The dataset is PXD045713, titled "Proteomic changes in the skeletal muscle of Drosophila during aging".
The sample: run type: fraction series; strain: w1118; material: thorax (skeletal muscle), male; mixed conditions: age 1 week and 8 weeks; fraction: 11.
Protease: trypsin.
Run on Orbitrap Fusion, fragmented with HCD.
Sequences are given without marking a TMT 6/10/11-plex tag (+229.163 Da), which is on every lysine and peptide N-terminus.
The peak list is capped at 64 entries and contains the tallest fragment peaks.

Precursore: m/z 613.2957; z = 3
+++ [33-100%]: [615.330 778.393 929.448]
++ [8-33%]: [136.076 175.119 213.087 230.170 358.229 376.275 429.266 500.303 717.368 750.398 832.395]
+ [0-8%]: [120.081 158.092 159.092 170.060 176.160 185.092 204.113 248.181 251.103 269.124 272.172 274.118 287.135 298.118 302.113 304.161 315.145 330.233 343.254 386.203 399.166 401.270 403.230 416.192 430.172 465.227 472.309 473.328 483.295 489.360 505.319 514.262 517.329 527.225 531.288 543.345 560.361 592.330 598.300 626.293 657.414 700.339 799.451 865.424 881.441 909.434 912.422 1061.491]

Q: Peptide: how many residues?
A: 13 residues long.

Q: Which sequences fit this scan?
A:
1) QAADYMPDWQVER - 0.99

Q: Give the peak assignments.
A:
136.076	imm Y
158.092	y(1)-NH3
159.092	imm W
175.119	y(1)
185.092	int(PD-CO)
213.087	int(PD)
230.170	cleaved tag
274.118	int(DW-CO)
287.135	y(2)-NH3
302.113	int(DW)
304.161	y(2)
315.145	int(WQ)
330.233	a(1)
358.229	b(1)
386.203	y(3)-NH3
399.166	int(PDW)
401.270	a(2)
403.230	y(3)
429.266	b(2)
430.172	int(DWQ)
465.227	y(7)^2
472.309	a(3)
500.303	b(3)
514.262	y(4)-NH3
527.225	int(PDWQ)
531.288	y(4)
598.300	b(4)-NH3
615.330	b(4)
626.293	int(PDWQV)
700.339	y(5)-NH3
717.368	y(5)
750.398	a(5)
778.393	b(5)
832.395	y(6)
881.441	a(6)
909.434	b(6)
912.422	y(7)-NH3
929.448	y(7)